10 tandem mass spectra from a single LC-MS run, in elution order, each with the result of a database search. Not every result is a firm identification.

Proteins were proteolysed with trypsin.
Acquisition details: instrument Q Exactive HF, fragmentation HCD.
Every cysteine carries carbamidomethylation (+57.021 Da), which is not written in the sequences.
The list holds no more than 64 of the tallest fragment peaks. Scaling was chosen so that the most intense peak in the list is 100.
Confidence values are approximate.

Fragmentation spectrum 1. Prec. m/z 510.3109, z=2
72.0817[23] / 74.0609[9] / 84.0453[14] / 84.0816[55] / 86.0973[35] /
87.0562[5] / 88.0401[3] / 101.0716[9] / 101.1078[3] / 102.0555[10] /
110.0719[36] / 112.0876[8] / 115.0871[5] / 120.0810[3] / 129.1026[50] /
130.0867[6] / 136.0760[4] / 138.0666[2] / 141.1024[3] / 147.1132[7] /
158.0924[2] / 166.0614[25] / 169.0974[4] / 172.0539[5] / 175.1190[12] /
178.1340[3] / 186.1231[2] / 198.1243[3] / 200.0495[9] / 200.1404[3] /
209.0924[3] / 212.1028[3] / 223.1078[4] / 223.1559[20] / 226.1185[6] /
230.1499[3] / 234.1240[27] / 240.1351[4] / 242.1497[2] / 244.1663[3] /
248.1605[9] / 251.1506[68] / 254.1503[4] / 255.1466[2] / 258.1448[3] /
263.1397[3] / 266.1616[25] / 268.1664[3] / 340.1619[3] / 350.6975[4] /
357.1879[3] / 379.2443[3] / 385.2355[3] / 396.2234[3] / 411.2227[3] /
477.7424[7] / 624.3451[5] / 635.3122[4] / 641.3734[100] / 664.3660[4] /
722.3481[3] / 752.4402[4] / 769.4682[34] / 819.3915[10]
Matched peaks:
* 175.12 = y1
* 641.37 = y6
* 769.47 = y7
* 385.24 = y7++
* 251.15 = b2
* 379.24 = b3
* 158.09 = y1-NH3
* 357.19 = y3-NH3
* 624.35 = y6-NH3
* 752.44 = y7-NH3
* 223.16 = a2
* 141.10 = internal PA-CO
* 169.10 = internal PA
* 266.16 = internal HK
* 268.17 = internal PAV
* 396.22 = internal PAVQ
* 72.08 = immonium V
* 84.05 = immonium Q-NH3
* 84.08 = immonium K-NH3
* 86.10 = immonium L/I
* 101.07 = immonium Q
* 101.11 = immonium K
* 110.07 = immonium H
* 112.09 = immonium R-NH3
Likeliest peptide: IHKPAVQAR
Confidence in the match: 0.80
Lower-ranked matches: none

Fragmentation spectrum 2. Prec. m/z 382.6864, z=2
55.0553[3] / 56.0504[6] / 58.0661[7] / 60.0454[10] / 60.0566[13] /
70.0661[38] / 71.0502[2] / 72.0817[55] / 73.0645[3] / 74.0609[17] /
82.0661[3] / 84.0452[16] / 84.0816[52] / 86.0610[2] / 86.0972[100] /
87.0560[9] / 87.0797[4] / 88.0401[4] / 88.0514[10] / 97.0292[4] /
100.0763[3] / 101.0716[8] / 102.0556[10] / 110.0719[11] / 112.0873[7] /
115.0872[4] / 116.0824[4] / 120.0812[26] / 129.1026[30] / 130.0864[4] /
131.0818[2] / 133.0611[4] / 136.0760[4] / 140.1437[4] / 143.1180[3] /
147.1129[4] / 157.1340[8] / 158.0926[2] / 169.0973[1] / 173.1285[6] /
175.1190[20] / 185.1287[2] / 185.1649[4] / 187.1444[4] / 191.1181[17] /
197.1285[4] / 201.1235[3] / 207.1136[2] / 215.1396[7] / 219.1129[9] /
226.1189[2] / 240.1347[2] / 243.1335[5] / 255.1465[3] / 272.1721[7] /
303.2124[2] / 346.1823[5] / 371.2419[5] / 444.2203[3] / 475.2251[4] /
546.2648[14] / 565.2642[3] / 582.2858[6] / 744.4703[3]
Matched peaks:
* 175.12 = y1
* 346.18 = y3
* 475.23 = y4
* 546.26 = y5
* 219.11 = b2
* 158.09 = y1-NH3
* 191.12 = a2
* 84.05 = immonium E-H2O
* 87.06 = immonium N
* 102.06 = immonium E
* 112.09 = immonium R-NH3
* 120.08 = immonium F
Likeliest peptide: AFAEGNR
Confidence in the match: 0.65
Lower-ranked matches: none

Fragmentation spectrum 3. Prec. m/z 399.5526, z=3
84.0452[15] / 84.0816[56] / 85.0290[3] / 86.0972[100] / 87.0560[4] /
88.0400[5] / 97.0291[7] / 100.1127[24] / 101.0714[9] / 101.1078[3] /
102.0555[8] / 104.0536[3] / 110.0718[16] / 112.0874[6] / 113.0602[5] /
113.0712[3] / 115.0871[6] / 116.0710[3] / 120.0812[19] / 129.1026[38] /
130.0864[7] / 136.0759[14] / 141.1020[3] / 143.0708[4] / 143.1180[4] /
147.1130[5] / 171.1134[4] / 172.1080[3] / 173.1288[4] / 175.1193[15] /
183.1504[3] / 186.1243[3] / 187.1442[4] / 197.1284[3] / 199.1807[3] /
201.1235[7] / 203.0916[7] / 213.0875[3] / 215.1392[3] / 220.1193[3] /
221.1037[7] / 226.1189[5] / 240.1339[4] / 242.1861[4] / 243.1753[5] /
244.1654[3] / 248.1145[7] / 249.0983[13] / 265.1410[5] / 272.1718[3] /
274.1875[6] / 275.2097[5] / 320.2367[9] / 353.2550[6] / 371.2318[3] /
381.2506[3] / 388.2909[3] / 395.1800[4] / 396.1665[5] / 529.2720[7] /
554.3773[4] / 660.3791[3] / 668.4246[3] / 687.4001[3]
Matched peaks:
* 147.11 = y1
* 275.21 = y2
* 388.29 = y3
* 243.18 = y4++
* 687.40 = y6
* 129.10 = y1-H2O
* 130.09 = y1-NH3
* 248.11 = b2-H2O
* 249.10 = b2-NH3
* 395.18 = b3-H2O
* 396.17 = b3-NH3
* 101.07 = a1
* 84.05 = immonium Q-NH3
* 84.08 = immonium K-NH3
* 86.10 = immonium L/I
* 88.04 = immonium D
* 101.11 = immonium K
* 110.07 = immonium H
* 120.08 = immonium F
Likeliest peptide: QHFPDSPLKK
Confidence in the match: 0.99
Lower-ranked matches: none

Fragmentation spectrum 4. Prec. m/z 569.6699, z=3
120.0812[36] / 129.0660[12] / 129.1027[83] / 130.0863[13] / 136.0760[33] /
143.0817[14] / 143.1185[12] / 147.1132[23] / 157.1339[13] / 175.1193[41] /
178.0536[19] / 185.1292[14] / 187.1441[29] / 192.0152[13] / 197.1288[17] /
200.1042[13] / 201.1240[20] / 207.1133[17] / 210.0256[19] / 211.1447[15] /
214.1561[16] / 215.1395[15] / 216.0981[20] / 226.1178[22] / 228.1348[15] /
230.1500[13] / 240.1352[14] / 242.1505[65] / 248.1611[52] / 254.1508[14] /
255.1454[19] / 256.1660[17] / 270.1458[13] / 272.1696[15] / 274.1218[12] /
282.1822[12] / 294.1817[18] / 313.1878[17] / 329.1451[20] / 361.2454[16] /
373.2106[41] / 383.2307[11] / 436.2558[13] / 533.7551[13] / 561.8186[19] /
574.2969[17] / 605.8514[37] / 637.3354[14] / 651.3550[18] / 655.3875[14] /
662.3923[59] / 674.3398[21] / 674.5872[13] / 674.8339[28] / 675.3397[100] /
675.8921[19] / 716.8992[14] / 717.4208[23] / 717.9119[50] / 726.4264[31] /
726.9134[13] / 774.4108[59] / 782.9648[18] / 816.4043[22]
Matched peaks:
* 147.11 = y1
* 248.16 = y2
* 361.25 = y3
* 605.85 = y12++
* 662.39 = y13++
* 726.43 = y14++
* 782.96 = y15++
* 143.08 = b2
* 256.17 = b3
* 129.10 = y1-H2O
* 130.09 = y1-NH3
* 230.15 = y2-H2O
* 561.82 = y11-NH3++
* 717.42 = y14-H2O++
* 717.91 = y14-NH3++
* 313.19 = internal ALQ
Likeliest peptide: AALQLAQGGHKTAVITK
Confidence in the match: 0.90
Lower-ranked matches: none

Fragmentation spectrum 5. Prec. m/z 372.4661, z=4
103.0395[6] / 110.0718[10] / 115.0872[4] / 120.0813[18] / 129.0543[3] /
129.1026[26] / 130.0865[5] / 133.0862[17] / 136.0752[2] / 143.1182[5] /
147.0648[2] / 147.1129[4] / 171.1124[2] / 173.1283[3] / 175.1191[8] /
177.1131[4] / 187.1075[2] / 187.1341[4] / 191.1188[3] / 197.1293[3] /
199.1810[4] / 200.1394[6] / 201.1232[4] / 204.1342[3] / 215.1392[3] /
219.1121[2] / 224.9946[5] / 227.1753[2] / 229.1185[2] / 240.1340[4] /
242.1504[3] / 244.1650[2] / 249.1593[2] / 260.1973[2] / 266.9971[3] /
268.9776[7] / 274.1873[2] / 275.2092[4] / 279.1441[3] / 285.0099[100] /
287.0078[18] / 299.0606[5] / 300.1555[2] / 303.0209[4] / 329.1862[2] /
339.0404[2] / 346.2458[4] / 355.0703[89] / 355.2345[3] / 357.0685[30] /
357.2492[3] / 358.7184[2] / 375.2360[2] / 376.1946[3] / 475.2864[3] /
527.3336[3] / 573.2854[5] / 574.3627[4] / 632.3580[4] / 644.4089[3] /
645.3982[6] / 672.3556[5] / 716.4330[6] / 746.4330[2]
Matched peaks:
* 147.11 = y1
* 275.21 = y2
* 346.25 = y3
* 475.29 = y4
* 574.36 = y5
* 645.40 = y6
* 716.43 = y7
* 358.72 = y7++
* 201.12 = b2
* 573.29 = b5
* 672.36 = b6
* 129.10 = y1-H2O
* 130.09 = y1-NH3
* 173.13 = a2
Likeliest peptide: VTKEDVVAAVEAKK
Confidence in the match: 0.90
Lower-ranked matches: none

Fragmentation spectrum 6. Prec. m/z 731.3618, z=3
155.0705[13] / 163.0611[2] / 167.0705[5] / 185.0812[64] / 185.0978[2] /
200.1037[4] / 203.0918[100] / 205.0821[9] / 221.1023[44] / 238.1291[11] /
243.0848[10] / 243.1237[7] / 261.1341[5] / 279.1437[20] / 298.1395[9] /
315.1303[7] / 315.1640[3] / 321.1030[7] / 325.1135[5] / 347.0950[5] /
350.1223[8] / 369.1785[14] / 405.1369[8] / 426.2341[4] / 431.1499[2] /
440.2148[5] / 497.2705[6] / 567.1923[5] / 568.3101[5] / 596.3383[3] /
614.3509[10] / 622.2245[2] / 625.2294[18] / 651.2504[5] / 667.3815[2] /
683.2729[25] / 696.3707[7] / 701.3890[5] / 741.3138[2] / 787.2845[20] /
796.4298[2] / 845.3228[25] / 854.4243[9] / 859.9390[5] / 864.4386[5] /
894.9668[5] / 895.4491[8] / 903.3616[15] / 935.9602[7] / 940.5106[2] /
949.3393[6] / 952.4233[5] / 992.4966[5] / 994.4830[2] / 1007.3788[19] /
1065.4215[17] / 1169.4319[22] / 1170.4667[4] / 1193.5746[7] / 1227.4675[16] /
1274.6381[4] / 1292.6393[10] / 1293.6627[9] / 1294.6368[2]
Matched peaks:
* 205.08 = y2
* 614.35 = b6
* 701.39 = b7
* 864.44 = b8
* 1193.57 = b11
* 1292.64 = b12
* 894.97 = b17++
* 994.48 = b19++
* 315.13 = y3-H2O
* 298.14 = b3-H2O
* 426.23 = b4-H2O
* 497.27 = b5-H2O
* 596.34 = b6-H2O
* 1274.64 = b12-H2O
Likeliest peptide: VTDKAVSYEEAVKPAEAAQAD
Confidence in the match: 0.90
Lower-ranked matches: none

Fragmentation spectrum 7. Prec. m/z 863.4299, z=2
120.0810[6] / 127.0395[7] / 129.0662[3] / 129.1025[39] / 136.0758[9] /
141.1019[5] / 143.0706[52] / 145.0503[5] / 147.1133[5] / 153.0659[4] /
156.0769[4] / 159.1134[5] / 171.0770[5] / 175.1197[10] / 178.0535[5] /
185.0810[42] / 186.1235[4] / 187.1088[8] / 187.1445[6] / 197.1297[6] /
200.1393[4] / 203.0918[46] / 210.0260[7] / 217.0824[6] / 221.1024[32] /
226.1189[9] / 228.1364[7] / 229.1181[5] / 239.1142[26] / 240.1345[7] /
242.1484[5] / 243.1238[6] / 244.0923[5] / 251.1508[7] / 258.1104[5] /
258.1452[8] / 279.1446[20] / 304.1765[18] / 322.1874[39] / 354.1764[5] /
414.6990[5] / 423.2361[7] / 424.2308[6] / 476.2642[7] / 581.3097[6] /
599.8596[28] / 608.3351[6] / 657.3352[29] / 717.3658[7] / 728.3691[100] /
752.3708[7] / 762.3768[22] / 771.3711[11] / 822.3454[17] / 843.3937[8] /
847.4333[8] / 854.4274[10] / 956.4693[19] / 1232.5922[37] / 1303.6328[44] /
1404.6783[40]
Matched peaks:
* 657.34 = y6
* 728.37 = y7
* 843.39 = y8
* 1232.59 = y11
* 1303.63 = y12
* 1404.68 = y13
* 771.37 = y14++
* 322.19 = b3
* 423.24 = b4
* 304.18 = b3-H2O
* 476.26 = b5-H2O
* 752.37 = b7-H2O
* 854.43 = p-H2O++
* 221.10 = internal HT-H2O
* 229.12 = internal LD
* 239.11 = internal HT
* 240.13 = internal APA
* 251.15 = internal LH
* 120.08 = immonium F
Likeliest peptide: ALHTAFELDAPARQGE
Confidence in the match: 0.99
Lower-ranked matches: none

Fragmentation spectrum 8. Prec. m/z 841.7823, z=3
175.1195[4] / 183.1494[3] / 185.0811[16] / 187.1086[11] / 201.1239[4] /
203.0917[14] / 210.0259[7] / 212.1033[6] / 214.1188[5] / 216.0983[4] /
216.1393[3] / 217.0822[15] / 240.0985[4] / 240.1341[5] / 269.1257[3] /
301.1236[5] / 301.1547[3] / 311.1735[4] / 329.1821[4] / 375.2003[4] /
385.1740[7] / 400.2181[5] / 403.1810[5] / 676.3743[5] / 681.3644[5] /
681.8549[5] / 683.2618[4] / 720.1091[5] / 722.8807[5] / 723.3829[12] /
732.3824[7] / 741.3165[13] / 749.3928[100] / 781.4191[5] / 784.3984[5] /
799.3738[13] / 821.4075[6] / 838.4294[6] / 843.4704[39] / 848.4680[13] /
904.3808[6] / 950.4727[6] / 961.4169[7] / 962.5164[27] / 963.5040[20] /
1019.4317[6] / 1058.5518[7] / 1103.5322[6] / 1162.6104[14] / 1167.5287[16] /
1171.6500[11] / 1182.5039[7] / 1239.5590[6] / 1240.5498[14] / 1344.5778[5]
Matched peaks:
* 175.12 = y1
* 749.39 = y6
* 375.20 = y6++
* 848.47 = y7
* 962.52 = y8
* 1162.61 = y10
* 676.37 = b6
* 681.36 = b13++
* 781.42 = b15++
* 838.43 = b16++
* 722.88 = b14-H2O++
* 723.38 = b14-NH3++
* 311.17 = internal NVP
* 329.18 = internal QTV
Likeliest peptide: [Gln->pyro-Glu]-QLVSHKSISVNGQTVNVPSYQVR
Confidence in the match: 0.90
Lower-ranked matches: none

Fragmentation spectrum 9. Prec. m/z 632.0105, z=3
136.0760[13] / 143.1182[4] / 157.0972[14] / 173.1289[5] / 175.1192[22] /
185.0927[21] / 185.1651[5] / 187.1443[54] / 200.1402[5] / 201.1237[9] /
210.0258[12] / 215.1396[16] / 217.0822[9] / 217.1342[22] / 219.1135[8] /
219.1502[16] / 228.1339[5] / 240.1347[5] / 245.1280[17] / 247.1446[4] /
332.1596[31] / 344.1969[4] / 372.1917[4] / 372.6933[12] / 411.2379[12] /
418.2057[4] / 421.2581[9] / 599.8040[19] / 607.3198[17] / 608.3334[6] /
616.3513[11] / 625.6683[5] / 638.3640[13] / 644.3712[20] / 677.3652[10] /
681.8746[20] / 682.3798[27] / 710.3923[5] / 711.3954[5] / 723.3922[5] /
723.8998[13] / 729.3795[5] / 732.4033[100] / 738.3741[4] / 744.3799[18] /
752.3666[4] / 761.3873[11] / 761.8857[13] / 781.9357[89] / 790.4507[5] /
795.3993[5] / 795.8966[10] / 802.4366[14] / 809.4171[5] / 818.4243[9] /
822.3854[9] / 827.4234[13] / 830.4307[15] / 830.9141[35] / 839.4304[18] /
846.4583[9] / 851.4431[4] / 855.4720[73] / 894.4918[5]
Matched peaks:
* 175.12 = y1
* 644.37 = y6
* 802.44 = y8
* 638.36 = y12++
* 681.87 = y13++
* 732.40 = y14++
* 781.94 = y15++
* 855.47 = y16++
* 185.09 = b2
* 332.16 = b3
* 723.39 = y14-H2O++
* 723.90 = y14-NH3++
* 846.46 = y16-H2O++
* 851.44 = b17-H2O++
* 157.10 = a2
* 173.13 = internal VT-CO
* 201.12 = internal VT
* 217.13 = internal PF-CO
* 219.15 = internal FV-CO
* 245.13 = internal PF
* 247.14 = internal FV
* 344.20 = internal PFV
* 682.38 = y13++ 13C
Likeliest peptide: SPFVTSGLRFGTPAVTTR
Confidence in the match: 0.90
Lower-ranked matches: none

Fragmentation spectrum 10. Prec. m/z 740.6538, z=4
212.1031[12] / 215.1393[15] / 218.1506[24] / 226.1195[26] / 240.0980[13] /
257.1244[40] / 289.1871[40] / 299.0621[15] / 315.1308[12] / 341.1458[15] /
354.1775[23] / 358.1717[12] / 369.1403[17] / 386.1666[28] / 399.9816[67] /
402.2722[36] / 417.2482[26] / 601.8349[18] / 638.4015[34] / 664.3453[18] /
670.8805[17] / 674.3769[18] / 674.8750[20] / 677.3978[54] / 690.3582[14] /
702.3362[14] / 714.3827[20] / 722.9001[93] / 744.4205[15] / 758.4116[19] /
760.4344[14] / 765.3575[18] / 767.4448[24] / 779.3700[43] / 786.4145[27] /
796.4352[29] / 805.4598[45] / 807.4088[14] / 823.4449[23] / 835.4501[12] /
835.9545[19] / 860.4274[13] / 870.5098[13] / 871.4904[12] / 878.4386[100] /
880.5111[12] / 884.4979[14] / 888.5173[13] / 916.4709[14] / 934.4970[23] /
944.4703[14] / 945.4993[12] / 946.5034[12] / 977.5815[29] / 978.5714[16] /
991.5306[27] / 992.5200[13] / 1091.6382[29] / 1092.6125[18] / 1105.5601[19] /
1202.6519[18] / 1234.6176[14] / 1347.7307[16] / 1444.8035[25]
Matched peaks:
* 218.15 = y2
* 289.19 = y3
* 402.27 = y4
* 638.40 = y6
* 767.44 = y7
* 977.58 = y9
* 1091.64 = y11
* 1347.73 = y14
* 674.38 = y14++
* 1444.80 = y15
* 722.90 = y15++
* 796.44 = y16++
* 257.12 = b3
* 386.17 = b4
* 884.50 = b8
* 758.41 = b14++
* 835.45 = b16++
* 1202.65 = y12-NH3
* 601.83 = y12-NH3++
* 714.38 = y15-NH3++
* 240.10 = b3-NH3
* 369.14 = b4-NH3
* 358.17 = a4
* 212.10 = internal GGP
* 226.12 = internal PGA
* 315.13 = internal NAE
* 354.18 = internal PGAQ
* 674.88 = y14++ 13C
* 835.95 = b16++ 13C
Likeliest peptide: ANAEIEKKLNSAVFPGAQGGPLEHVIAAK
Confidence in the match: 0.99
Lower-ranked matches: none